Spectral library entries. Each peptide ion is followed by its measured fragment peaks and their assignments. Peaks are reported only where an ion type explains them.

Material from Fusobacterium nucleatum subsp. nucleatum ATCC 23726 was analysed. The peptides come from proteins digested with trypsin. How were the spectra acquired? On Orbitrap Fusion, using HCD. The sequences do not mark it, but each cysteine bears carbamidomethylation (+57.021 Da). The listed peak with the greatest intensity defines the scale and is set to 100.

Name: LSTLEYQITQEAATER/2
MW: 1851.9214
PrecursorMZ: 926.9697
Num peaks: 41
158.093 5 y1-NH3+
175.119 47 y1+
183.113 7 b2-H2O+
187.144 21 internal TL-CO
197.129 8 internal TL-H2O
201.124 9 b2+
215.139 20 internal TL
243.134 24 internal LE
284.161 68 b3-H2O+
287.136 9 y2-NH3+
292.130 17 internal YQ
302.171 17 b3+
304.162 8 y2+
326.172 7 internal TLE-H2O
344.182 11 internal TLE
388.185 5 y3-NH3+
397.245 8 b4-H2O+
403.162 8 internal EYQ-H2O
405.211 18 y3+
406.199 5 internal LEY
421.173 7 internal EYQ
431.214 15 internal STLE
476.248 13 y4+
526.288 6 b5-H2O+
544.298 6 b5+
547.284 32 y5+
676.327 24 y6+
787.361 8 y7-NH3+
804.386 23 y7+
835.419 5 b7+
888.415 5 y8-NH3+
905.434 100 y8+
1018.518 65 y9+
1128.562 6 y10-H2O+
1129.554 18 y10-NH3+
1146.575 61 y10+
1309.638 82 y11+
1420.673 6 y12-H2O+
1421.666 8 y12-NH3+
1438.684 41 y12+
1551.767 6 y13+
Reliability: 0.99

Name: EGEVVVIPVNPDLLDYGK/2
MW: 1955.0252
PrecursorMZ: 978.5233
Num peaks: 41
169.061 8 b2-H2O+
169.134 9 internal PV-CO
171.149 10 internal VV-CO
187.072 15 b2+
197.129 13 internal PV
199.144 22 internal VV
201.124 12 internal EV-CO
204.134 9 y2+
212.103 8 internal NP
229.119 26 internal EV
286.140 33 internal GEV
298.104 33 b3-H2O+
298.213 9 internal VVV
311.172 31 internal PVN
316.115 62 b3+
326.172 15 internal PDL
328.188 10 internal EVV
367.198 19 y3+
385.209 18 internal GEVV
387.188 19 a4+
397.173 39 b4-H2O+
415.183 60 b4+
439.256 9 internal PDLL
440.216 10 internal NPDL
482.226 20 y4+
486.257 22 a5+
496.242 22 b5-H2O+
514.252 65 b5+
523.253 15 internal PVNPD
554.284 24 internal PDLLD
585.325 8 a6+
595.310 21 y5+
613.321 22 b6+
636.338 22 internal PVNPDL
708.395 26 y6+
902.464 8 y8-H2O+
920.475 61 y8+
1034.519 25 y9+
1230.640 100 y11+
1343.724 26 y12+
1442.794 10 y13+
Reliability: 0.99

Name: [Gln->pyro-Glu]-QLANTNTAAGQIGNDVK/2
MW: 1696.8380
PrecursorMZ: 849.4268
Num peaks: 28
147.113 24 y1+
197.129 23 a2+
246.182 33 y2+
257.125 11 internal AGQ
268.166 10 a3+
269.125 9 internal ANT-H2O
287.099 20 internal GND
287.136 11 internal ANT
296.161 15 b3+
358.173 10 internal NTAA
361.209 11 y3+
400.184 15 internal IGND
410.205 13 b4+
475.253 14 y4+
493.243 23 b5-H2O+
511.253 40 b5+
532.274 75 y5+
645.362 30 y6+
708.334 31 b7-H2O+
726.345 13 b7+
813.413 8 y8-NH3+
830.440 56 y8+
901.477 49 y9+
972.513 31 y10+
1056.529 100 y11-NH3+
1073.561 19 y11+
1170.581 8 y12-NH3+
1187.602 9 y12+
Reliability: 0.99

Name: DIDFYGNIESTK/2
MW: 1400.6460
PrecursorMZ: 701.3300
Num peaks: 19
129.102 18 y1-H2O+
130.086 6 y1-NH3+
136.076 19 immonium Y
147.113 17 y1+
201.124 100 a2+
229.118 29 b2+
235.108 13 internal DF-CO
248.161 4 y2+
263.103 5 internal DF
335.135 8 internal YGN
335.193 16 y3+
344.145 33 b3+
446.224 7 y4-H2O+
464.235 12 y4+
577.318 5 y5+
748.383 24 y7+
911.445 22 y8+
1058.512 8 y9+
1173.537 10 y10+
Reliability: 0.99

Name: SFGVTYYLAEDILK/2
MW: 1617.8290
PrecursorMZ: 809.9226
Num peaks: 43
136.076 15 immonium Y
147.113 11 y1+
157.097 4 internal GV
185.129 5 internal LA
201.124 10 internal VT
205.098 4 internal FG
207.113 100 a2+
229.119 6 internal DI
235.108 61 b2+
237.124 14 internal TY-CO
240.135 8 internal GVT-H2O
245.078 4 internal ED
247.109 4 internal TY-H2O
249.160 6 internal YL-CO
258.146 14 internal GVT
260.198 15 y2+
265.119 15 internal TY
274.120 4 b3-H2O+
277.155 9 internal YL
292.130 86 b3+
299.140 6 internal YY-CO
314.172 3 internal LAE
316.115 16 internal AED
327.135 9 internal YY
348.193 5 internal YLA
358.162 6 internal EDI
363.204 15 a4+
373.282 10 y3+
391.199 4 b4+
410.173 7 internal TYY-H2O
428.183 18 internal TYY
429.199 23 internal LAED
440.219 6 internal YYL
477.237 3 internal YLAE
488.310 17 y4+
541.268 6 internal TYYL
617.353 15 y5+
688.390 25 y6+
801.475 23 y7+
964.539 27 y8+
1127.602 16 y9+
1228.651 25 y10+
1384.740 6 y12+
Reliability: 0.99

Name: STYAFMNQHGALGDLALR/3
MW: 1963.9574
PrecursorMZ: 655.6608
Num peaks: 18
161.092 18 a2+
175.119 46 y1+
189.087 16 b2+
334.141 25 b3-H2O+
472.325 42 y4+
511.792 21 y10++
569.242 10 b10++
632.843 12 y12++
644.375 27 y6+
698.363 13 y13++
757.459 20 y7+
771.897 19 y14++
807.418 16 y15++
828.496 19 y8+
885.518 100 y9+
1022.577 50 y10+
1150.634 10 y11+
1264.679 13 y12+
Reliability: 0.99